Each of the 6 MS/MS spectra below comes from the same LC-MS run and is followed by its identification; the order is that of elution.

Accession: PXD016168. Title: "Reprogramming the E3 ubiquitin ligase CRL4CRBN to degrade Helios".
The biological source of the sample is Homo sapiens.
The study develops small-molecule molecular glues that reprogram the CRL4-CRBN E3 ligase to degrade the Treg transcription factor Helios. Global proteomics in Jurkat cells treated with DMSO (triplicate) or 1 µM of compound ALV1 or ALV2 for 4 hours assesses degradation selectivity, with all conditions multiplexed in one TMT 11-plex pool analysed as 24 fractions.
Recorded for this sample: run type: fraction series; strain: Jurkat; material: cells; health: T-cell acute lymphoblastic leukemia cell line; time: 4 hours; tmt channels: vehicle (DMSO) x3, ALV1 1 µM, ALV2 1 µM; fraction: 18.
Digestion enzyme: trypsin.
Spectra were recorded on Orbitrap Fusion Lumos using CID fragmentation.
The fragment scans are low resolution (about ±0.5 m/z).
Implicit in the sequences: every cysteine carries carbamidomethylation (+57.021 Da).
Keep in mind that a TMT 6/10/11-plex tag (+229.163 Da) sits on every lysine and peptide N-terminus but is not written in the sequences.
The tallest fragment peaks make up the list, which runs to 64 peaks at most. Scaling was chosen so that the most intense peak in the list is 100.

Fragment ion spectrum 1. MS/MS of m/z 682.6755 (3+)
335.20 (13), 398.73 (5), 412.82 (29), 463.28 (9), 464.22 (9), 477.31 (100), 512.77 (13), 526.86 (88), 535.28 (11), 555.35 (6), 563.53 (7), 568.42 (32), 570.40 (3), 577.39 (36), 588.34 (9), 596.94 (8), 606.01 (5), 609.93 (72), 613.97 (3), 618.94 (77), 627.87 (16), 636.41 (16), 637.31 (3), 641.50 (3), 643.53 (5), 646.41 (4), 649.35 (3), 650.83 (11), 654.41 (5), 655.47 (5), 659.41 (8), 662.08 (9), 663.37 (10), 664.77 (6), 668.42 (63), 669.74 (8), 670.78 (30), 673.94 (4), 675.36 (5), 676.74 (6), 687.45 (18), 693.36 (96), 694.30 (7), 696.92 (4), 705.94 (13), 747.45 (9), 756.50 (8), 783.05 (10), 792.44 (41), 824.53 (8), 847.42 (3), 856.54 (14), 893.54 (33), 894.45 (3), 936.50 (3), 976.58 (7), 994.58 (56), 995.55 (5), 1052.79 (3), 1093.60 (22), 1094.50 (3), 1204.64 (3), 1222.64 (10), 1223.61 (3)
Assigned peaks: 335.20 is y2 +CR | 464.22 is y3 +E | 535.28 is y4 +A | 636.41 is y5 +T | 693.36 is y6 +G | 792.44 is y7 +V | 893.54 is y8 +T | 994.58 is y9 +T | 1093.60 is y10 +V | 1222.64 is y11 +E | 588.34 is b3 +EQT | 687.45 is b4 +V | 824.53 is b5 +H | 412.82 is b5^2+ | 477.31 is b6^2+ +E | 526.86 is b7^2+ +V | 577.39 is b8^2+ +T | 627.87 is b9^2+ +T | 705.94 is b11^2+ +VG | 756.50 is b12^2+ +T | 856.54 is b14^2+ +AE | 675.36 is y6-H2O | 1204.64 is y11-H2O | 570.40 is b3-H2O | 568.42 is b8-H2O^2+ | 618.94 is b9-H2O^2+ | 668.42 is b10-H2O^2+ | 696.92 is b11-H2O^2+ | 747.45 is b12-H2O^2+ | 783.05 is b13-H2O^2+ | 659.41 is a4 | 637.31 is y5 M+1 | 694.30 is y6 M+1 | 894.45 is y8 M+1 | 995.55 is y9 M+1 | 1094.50 is y10 M+1 | 1223.61 is y11 M+1
Candidate: EQTVHEVTTVGTAECR
Probability correct: 99%
Molecular formula: C81[13C]4H141N24[15N]O31S
Intensity explained: 78%
Protein: FIGNL1-interacting regulator of recombination and mitosis (FIRRM, Q9NSG2)

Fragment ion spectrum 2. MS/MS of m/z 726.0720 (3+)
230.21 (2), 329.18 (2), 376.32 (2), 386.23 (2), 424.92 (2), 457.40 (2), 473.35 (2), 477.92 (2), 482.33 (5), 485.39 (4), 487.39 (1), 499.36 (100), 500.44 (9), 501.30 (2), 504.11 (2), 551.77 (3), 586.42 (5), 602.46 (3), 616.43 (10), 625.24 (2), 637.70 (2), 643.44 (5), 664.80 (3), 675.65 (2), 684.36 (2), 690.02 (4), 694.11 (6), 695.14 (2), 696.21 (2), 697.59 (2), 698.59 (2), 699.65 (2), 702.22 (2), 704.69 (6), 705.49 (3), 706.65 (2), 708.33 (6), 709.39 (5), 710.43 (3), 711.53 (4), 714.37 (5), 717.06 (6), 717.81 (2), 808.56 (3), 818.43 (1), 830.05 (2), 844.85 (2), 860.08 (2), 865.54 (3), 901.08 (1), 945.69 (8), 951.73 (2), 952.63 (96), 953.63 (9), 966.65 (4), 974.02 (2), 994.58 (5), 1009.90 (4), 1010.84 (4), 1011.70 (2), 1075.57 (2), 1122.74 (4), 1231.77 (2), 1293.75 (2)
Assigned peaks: 376.32 is y7^2+ | 945.69 is y9 +PP | 473.35 is y9^2+ | 602.46 is y11^2+ +EE | 844.85 is y14^2+ +AGK | 551.77 is b6^2+ | 664.80 is b8^2+ +EP | 616.43 is b4 or b7^2+
Candidate: EEAGKEEPPPLTPPAR
Probability correct: 90%
Molecular formula: C91[13C]8H160N22[15N]2O30
Intensity explained: 8%
Protein: 182 kDa tankyrase-1-binding protein (TNKS1BP1, Q9C0C2)

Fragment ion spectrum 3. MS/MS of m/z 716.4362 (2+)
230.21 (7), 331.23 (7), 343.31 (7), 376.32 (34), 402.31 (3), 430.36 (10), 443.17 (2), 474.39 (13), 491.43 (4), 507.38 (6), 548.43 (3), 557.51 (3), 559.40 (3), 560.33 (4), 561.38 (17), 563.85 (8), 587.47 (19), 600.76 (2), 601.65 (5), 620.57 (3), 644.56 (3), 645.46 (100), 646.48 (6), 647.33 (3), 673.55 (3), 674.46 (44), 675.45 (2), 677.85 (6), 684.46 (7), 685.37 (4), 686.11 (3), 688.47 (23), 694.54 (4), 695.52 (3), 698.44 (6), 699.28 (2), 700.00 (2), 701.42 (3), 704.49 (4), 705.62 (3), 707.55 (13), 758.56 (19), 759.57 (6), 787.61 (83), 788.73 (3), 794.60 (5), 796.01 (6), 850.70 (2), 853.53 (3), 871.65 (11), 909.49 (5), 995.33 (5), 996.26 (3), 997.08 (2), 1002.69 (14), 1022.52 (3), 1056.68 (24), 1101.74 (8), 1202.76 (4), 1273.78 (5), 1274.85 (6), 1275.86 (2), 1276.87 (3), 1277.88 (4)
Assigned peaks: 376.32 is y1 +K | 491.43 is y2 +D | 548.43 is y3 +G | 645.46 is y4 +P | 758.56 is y5 +I | 871.65 is y6 +L | 1002.69 is y7 +M | 1101.74 is y8 +V | 331.23 is b1 +T | 430.36 is b2 +V | 561.38 is b3 +M | 674.46 is b4 +L | 787.61 is b5 +I | 1056.68 is b8 +PGD | 474.39 is y2-NH3 | 853.53 is y6-H2O | 402.31 is a2 | 707.55 is prec-H2O^2+ | 675.45 is b4 M+1 | 788.73 is b5 M+1
Candidate: TVMLIPGDK
Probability correct: 99%
Molecular formula: C59[13C]8H116N12[15N]2O17S
Intensity explained: 66%
Protein: BRCA2 and CDKN1A-interacting protein (BCCIP, Q9P287)

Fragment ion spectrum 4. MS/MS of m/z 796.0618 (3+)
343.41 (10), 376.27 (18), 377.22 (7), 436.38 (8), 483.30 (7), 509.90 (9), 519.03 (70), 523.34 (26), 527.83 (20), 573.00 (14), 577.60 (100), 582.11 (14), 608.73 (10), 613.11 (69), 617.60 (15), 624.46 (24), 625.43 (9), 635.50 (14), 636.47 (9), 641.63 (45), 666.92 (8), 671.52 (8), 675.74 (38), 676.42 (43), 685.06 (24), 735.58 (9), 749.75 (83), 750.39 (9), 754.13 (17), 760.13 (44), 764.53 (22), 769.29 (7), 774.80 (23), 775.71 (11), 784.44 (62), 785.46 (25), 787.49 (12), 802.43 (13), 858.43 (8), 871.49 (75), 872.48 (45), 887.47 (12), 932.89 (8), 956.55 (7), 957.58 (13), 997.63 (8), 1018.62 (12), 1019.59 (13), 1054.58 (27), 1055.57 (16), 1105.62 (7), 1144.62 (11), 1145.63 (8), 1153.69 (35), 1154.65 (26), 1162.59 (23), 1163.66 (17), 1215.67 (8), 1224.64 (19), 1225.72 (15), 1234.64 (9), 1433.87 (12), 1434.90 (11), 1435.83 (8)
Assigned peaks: 376.27 is y1 +K | 523.34 is y2 +M(ox) | 624.46 is y3 +T | 784.44 is y4 +C | 871.49 is y5 +S | 436.38 is y5^2+ | 1018.62 is y6 +F | 509.90 is y6^2+ | 1105.62 is y7 +S | 1162.59 is y8 +G | 582.11 is y8^2+ | 617.60 is y9^2+ +A | 666.92 is y10^2+ +V | 343.41 is b1 +L | 1054.58 is b8 | 527.83 is b8^2+ | 1153.69 is b9 +V | 577.60 is b9^2+ | 1224.64 is b10 +A | 613.11 is b10^2+ | 641.63 is b11^2+ +G | 685.06 is b12^2+ +S | 932.89 is b16^2+ | 1144.62 is y8-H2O | 675.74 is b12-H2O^2+ | 749.75 is b13-H2O^2+ | 625.43 is y3 M+1 | 872.48 is y5 M+1 | 1055.57 is b8 M+1 | 1154.65 is b9 M+1 | 1163.66 is y8 M+1 | 1225.72 is b10 M+1
Candidate: LPDDDPTAVAGSFSCTM(ox)K
Probability correct: 99%
Molecular formula: C96[13C]8H166N22[15N]2O35S2
Intensity explained: 65%
Protein: Coatomer subunit gamma-2 (COPG2, Q9UBF2)

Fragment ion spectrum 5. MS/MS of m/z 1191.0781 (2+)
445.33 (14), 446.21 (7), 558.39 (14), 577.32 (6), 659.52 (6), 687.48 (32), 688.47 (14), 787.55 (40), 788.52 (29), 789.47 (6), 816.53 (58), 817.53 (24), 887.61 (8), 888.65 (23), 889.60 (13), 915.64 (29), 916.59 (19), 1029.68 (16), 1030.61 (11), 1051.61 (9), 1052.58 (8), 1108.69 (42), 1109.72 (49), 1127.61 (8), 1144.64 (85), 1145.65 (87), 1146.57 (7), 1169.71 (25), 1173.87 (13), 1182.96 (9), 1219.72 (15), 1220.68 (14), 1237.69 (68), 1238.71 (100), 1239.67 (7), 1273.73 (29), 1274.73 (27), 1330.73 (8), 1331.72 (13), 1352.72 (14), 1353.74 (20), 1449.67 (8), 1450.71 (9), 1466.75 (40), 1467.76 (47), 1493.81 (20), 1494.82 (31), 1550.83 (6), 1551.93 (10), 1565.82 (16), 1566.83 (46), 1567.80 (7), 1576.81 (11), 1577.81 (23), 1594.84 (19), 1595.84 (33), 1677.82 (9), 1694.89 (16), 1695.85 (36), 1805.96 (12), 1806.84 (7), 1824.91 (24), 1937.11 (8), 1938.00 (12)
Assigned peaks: 577.32 is y5 | 787.55 is y7 +PL | 888.65 is y8 +T | 1051.61 is y9 +Y | 1108.69 is y10 +G | 1237.69 is y11 +E | 1352.72 is y12 +D | 1466.75 is y13 +N | 1565.82 is y14 +V | 1694.89 is y15 +E | 1937.11 is y17 +LE | 445.33 is b3 +GAS | 558.39 is b4 +L | 687.48 is b5 +E | 816.53 is b6 +E | 915.64 is b7 +V | 1029.68 is b8 +N | 1144.64 is b9 +D | 1273.73 is b10 +E | 1330.73 is b11 +G | 1493.81 is b12 +Y | 1594.84 is b13 +T | 1219.72 is y11-H2O | 1449.67 is y13-NH3 | 1677.82 is y15-NH3 | 1805.96 is y16-H2O | 1127.61 is b9-NH3 | 1576.81 is b13-H2O | 1577.81 is b13-NH3 | 659.52 is a5 | 887.61 is a7 | 1182.96 is prec-NH3^2+ | 688.47 is b5 M+1 | 817.53 is b6 M+1 | 889.60 is y8 M+1 | 916.59 is b7 M+1 | 1030.61 is b8 M+1 | 1274.73 is b10 M+1 | 1938.00 is y17 M+1
Candidate: GASLEEVNDEGYTPLMEAAR
Probability correct: 99%
Molecular formula: C98[13C]4H162N25[15N]O37S
Intensity explained: 57%
Protein: Ankyrin repeat domain-containing protein 17 (ANKRD17, O75179)

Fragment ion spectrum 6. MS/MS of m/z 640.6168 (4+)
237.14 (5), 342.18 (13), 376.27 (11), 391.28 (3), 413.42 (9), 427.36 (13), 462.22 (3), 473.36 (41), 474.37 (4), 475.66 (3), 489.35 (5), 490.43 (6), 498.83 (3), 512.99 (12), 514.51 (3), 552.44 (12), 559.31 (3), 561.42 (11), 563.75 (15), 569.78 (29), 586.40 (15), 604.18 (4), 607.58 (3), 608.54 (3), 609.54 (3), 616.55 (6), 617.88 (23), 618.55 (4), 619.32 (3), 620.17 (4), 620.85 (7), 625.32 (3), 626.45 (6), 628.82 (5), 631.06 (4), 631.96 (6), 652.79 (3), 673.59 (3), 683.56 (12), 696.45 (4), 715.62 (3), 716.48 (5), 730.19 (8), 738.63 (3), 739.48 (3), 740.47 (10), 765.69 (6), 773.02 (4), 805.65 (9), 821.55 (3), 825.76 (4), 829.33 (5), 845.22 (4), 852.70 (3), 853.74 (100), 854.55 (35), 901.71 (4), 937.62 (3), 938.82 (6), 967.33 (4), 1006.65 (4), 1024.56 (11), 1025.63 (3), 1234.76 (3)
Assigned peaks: 376.27 is y1 +K | 473.36 is y2 +P | 683.56 is y4 +PL | 563.75 is y8^2+ | 805.65 is y13^2+ | 740.47 is b6 | 609.54 is b11^2+ | 342.18 is y4^2+ or b5^2+ | 427.36 is b7^2+ or b2-NH3 | 586.40 is y3 or b4 | 853.74 is b7 or y14^2+ | 474.37 is y2 M+1
Candidate: VDAAPGIPPAVESIQDSPLPK
Probability correct: 99%
Molecular formula: C110[13C]8H193N25[15N]2O35
Intensity explained: 43%
Protein: Tubulin-specific chaperone C (TBCC, Q15814)